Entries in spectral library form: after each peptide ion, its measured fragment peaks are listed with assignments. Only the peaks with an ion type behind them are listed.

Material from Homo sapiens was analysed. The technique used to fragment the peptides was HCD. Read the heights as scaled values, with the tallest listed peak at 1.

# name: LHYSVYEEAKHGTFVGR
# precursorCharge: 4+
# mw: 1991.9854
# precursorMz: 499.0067
|mass|rel. int.|label|
|:---|:---|:---|
|110.072|0.184|imm. H|
|120.082|0.107|imm. F|
|136.077|1.000|imm. Y|
|175.121|0.071|y1|
|200.141|0.076|internal AK|
|223.157|0.086|a2|
|232.142|0.130|y2|
|251.152|0.455|b2|
|293.115|0.085|internal YE|
|331.211|0.166|y3|
|378.204|0.071|y7-H2O++|
|387.209|0.260|y7++|
|414.216|0.175|b3|
|465.236|0.074|y12+++|
|478.280|0.229|y4|
|483.238|0.142|b4-H2O|
|486.775|0.153|y9++|
|501.249|0.163|b4|
|542.292|0.216|y10-H2O++|
|551.298|0.204|y10++|
|572.322|0.072|a5|
|579.332|0.074|y5|
|582.307|0.342|b5-H2O|
|600.318|0.222|b5|
|606.814|0.280|y11-H2O++|
|615.819|0.316|y11++|
|636.351|0.435|y6|
|697.351|0.268|y12++|
|746.884|0.074|y13++|
|763.385|0.103|b6|
|773.412|0.445|y7|
Estimated probability: 0.99

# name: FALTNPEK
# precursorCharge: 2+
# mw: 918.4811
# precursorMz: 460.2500
|mass|rel. int.|label|
|:---|:---|:---|
|120.081|1.000|imm. F|
|129.102|0.082|y1-H2O|
|130.087|0.036|y1-NH3|
|147.113|0.077|y1|
|157.134|0.047|internal AL-CO|
|185.128|0.040|internal AL|
|191.118|0.449|a2|
|199.108|0.036|internal PE-CO|
|215.140|0.022|internal LT|
|216.098|0.030|internal TN|
|219.113|0.229|b2|
|227.102|0.108|internal PE|
|355.198|0.051|y3-H2O|
|373.208|0.457|y3|
|469.240|0.027|y4-H2O|
|470.224|0.056|y4-NH3|
|487.252|0.091|y4|
|588.299|0.188|y5|
|683.371|0.048|y6-H2O|
|701.383|0.450|y6|
|772.419|0.188|y7|
Estimated probability: 0.90

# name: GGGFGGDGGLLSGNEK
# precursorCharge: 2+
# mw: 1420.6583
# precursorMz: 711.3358
|mass|rel. int.|label|
|:---|:---|:---|
|120.081|1.000|imm. F|
|129.102|0.099|y1-H2O|
|147.113|0.076|y1|
|172.071|0.146|b3|
|177.102|0.218|internal GF-CO|
|205.098|0.085|internal GF|
|447.219|0.216|y4|
|534.252|0.466|y5|
|647.336|0.310|y6|
|760.420|0.085|y7|
|817.446|0.111|y8|
|874.464|0.269|y9|
|989.494|0.202|y10|
|1046.507|0.182|y11|
|1085.513|0.070|y12-H2O|
|1103.534|0.450|y12|
Estimated probability: 0.99